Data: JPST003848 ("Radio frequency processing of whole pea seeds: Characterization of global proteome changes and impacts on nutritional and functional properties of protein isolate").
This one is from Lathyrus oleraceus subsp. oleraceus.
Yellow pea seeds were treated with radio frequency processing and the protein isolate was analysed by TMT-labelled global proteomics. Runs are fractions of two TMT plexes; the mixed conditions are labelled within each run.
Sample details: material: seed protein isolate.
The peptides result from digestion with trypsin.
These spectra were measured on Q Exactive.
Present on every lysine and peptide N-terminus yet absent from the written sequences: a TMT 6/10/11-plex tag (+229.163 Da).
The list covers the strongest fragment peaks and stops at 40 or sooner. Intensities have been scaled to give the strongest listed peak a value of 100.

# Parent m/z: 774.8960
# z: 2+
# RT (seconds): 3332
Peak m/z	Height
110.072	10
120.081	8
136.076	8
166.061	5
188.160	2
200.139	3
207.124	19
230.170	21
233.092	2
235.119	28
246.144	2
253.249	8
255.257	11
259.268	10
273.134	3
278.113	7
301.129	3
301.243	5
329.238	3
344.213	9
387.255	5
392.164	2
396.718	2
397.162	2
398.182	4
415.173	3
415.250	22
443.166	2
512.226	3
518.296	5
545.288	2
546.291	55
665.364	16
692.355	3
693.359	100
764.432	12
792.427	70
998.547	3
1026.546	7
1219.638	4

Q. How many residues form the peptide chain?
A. A total of 11 residues.

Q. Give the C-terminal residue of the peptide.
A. Asparagine (N).

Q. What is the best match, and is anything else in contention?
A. NAMFVPHYNLN (prob. 99%)

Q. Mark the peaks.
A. {"y2": 246.144, "b1": 344.213, "b2": 415.250, "b3": 546.291, "b4": 693.359, "b5": 792.427, "b7": 1026.546, "a2": 387.255, "a3": 518.296, "a4": 665.364, "a5": 764.432, "a7": 998.547, "int. PH-CO": 207.124, "int. PH": 235.119, "int. HY-CO": 273.134, "int. YN": 278.113, "int. HY": 301.129, "int. PHY": 398.182, "int. HYN": 415.173, "int. PHYN": 512.226, "immonium H": 110.072, "immonium F": 120.081, "immonium Y": 136.076, "tag ion": 230.170}

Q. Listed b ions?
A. b1, b2, b3, b4, b5 and b7.

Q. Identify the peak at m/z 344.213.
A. The peak at m/z 344.213 is the ion b1, which here means the first residue (N), charge 1+.